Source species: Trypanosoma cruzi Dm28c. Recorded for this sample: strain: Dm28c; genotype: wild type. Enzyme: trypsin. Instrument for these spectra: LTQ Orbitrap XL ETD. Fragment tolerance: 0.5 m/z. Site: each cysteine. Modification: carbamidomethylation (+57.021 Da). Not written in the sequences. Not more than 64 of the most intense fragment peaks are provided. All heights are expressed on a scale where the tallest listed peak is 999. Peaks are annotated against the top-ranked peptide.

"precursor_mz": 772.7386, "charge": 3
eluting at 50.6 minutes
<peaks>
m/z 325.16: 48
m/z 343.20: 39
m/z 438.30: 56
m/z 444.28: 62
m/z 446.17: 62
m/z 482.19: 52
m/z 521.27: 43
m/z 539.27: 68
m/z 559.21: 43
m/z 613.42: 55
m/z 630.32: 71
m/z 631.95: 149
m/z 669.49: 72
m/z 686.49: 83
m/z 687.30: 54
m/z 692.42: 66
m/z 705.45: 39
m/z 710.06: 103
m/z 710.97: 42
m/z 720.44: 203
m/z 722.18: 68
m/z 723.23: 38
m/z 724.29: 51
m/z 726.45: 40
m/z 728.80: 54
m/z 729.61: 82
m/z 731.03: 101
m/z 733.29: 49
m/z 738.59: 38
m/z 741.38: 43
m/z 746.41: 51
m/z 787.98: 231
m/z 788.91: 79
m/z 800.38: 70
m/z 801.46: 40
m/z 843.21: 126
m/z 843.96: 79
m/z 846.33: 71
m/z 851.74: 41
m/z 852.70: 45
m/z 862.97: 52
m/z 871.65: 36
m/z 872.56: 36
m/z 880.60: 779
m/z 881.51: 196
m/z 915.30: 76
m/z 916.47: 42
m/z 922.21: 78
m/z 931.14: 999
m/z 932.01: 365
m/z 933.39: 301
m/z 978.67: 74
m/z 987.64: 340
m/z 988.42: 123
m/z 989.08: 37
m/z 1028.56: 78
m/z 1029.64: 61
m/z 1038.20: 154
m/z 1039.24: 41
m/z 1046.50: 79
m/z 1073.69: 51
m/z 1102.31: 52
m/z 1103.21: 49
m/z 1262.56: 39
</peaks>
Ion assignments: 444.28 y(4) | 669.49 y(6) | 800.38 y(7) | 1028.56 y(9) | 1262.56 y(11) | 631.95 y(11)++ | 731.03 y(13)++ | 787.98 y(15)++ | 880.60 y(17)++ | 931.14 y(18)++ | 987.64 y(19)++ | 1038.20 y(20)++ | 1073.69 y(21)++ | 1102.31 y(22)++ | 343.20 b(4) | 843.21 y(16)-H2O++ | 686.49 y(20)-H2O+++ | 710.06 y(21)-H2O+++ | 325.16 b(4)-H2O | 438.30 b(5)-H2O | 801.46 y(7) iso1 | 1029.64 y(9) iso1
Potential peptides:
1) LGATLTGQGGPTPHLDMPQPISK: very strong, 99%
Mods: none; Molecular formula: C101H166N28O32S; From protein: FHA domain-containing protein (TCDM_09201, V5D6I4); Location: 223-245; Organism: Trypanosoma cruzi